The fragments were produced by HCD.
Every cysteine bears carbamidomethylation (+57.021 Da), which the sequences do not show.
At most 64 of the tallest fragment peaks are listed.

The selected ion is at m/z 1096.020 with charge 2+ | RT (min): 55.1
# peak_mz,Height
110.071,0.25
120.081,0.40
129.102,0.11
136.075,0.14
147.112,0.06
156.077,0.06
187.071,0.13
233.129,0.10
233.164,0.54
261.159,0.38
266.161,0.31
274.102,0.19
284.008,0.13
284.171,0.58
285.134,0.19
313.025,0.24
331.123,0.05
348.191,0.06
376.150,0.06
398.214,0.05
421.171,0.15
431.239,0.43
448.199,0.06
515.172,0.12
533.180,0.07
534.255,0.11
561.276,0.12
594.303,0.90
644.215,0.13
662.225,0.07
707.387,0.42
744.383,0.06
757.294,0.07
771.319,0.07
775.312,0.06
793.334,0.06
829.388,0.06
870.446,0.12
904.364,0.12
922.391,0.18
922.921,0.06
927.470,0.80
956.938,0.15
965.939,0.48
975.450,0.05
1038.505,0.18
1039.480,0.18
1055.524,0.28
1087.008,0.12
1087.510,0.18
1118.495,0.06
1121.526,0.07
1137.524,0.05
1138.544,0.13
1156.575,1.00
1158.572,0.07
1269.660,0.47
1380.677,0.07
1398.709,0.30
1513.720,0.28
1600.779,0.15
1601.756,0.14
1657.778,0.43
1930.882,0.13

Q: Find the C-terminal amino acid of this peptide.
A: K (lysine).

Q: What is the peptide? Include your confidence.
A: IFSGEGSDELTQGYIYFHK
Conf.: high, 99%

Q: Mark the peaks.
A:
110.071 → H immonium
120.081 → F immonium
129.102 → y1-H2O
136.075 → Y immonium
147.112 → y1
187.071 → internal GE
233.164 → a2
261.159 → b2
266.161 → y2-H2O
274.102 → internal SGE
284.171 → y2
285.134 → internal FH
331.123 → internal SGEG
348.191 → b3
421.171 → internal FSGE
431.239 → y3
448.199 → internal YFH
534.255 → b5
594.303 → y4
707.387 → y5
793.334 → b8
829.388 → y14++
870.446 → y6
904.364 → b9-H2O
927.470 → y7
956.938 → y17-H2O++
965.939 → y17++
1038.505 → y8-NH3
1039.480 → y18++
1055.524 → y8
1087.008 → parent-H2O++
1087.510 → parent-NH3++
1118.495 → b11-H2O
1156.575 → y9
1269.660 → y10
1380.677 → y11-H2O
1398.709 → y11
1513.720 → y12
1657.778 → y14
1930.882 → y17